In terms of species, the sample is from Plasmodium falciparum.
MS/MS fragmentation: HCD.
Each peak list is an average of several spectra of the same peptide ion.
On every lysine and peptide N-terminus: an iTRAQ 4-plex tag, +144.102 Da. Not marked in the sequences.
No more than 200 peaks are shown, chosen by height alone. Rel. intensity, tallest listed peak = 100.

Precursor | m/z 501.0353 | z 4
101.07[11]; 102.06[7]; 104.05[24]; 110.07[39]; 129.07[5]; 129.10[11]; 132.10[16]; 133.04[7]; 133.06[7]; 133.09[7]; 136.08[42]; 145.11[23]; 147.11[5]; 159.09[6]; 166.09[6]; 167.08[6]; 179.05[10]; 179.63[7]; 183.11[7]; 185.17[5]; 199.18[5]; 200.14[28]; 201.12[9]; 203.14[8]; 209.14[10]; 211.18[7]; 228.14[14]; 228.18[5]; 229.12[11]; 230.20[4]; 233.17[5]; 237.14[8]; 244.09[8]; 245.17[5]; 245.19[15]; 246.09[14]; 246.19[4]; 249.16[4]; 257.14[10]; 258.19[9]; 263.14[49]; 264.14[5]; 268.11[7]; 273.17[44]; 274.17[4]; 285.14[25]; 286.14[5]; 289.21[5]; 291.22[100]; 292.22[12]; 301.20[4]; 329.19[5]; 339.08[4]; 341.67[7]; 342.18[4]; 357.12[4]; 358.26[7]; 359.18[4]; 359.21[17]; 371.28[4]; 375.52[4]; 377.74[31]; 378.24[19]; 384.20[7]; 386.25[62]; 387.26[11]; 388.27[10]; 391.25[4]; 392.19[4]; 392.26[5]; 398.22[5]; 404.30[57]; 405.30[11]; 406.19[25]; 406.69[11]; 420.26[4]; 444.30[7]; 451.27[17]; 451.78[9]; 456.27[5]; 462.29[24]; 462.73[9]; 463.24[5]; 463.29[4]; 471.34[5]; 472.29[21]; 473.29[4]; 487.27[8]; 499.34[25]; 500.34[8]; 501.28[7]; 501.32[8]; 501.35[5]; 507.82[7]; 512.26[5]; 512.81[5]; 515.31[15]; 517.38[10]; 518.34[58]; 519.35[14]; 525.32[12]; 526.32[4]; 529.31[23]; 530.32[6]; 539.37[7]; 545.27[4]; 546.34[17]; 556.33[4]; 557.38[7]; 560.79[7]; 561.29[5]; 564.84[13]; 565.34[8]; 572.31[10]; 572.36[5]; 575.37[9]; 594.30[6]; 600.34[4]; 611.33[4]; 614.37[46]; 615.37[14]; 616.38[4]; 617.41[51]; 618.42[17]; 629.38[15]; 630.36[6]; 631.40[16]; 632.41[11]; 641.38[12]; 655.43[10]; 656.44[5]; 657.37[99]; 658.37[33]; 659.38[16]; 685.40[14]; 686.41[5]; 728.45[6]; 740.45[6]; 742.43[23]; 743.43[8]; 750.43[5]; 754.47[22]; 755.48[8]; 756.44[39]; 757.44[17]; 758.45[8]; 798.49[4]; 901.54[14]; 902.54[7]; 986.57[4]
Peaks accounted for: 291.22: y1 +K; 404.30: y2 +L; 518.34: y3 +N; 617.41: y4 +V; 754.47: y5 +H; 377.74: y5^2+; 901.54: y6 +F; 451.27: y6^2+; 507.82: y7^2+ +I; 564.84: y8^2+ +N; 630.36: y9^2+ +M; 273.17: b1 +Q; 386.25: b2 +I; 499.34: b3 +L; 614.37: b4 +D; 742.43: b5 +Q; 500.34: y3-H2O; 556.33: y8-NH3^2+; 245.17: a1; 358.26: a2; 471.34: a3; 200.14: int(NI-CO); 201.12: int(LD-CO); 209.14: int(HV-CO); 228.14: int(NI); 229.12: int(LD); 237.14: int(HV); 244.09: int(DQ); 246.09: int(MN); 257.14: int(FH-CO); 285.14: int(FH); 359.18: int(MNI); 384.20: int(FHV); 398.22: int(IFH); 512.26: int(NIFH); 101.07: Q immonium; 104.05: M immonium; 110.07: H immonium; 145.11: cleaved tag; 274.17: b1 13C; 286.14: int(FH) 13C; 292.22: y1 13C; 378.24: y5^2+ 13C; 387.26: b2 13C; 405.30: y2 13C; 451.78: y6^2+ 13C; 519.35: y3 13C; 565.34: y8^2+ 13C; 615.37: b4 13C; 616.38: b4 13C2; 618.42: y4 13C; 743.43: b5 13C; 755.48: y5 13C; 902.54: y6 13C
Plausible peptides:
1. QILDQMNIFHVNLK (very high, 99%)
PTMs: only the fixed ones | Molecular formula: C85[13C]6H149N23[15N]2O23S | Calculated monoisotopic mass: 2000.1121 Da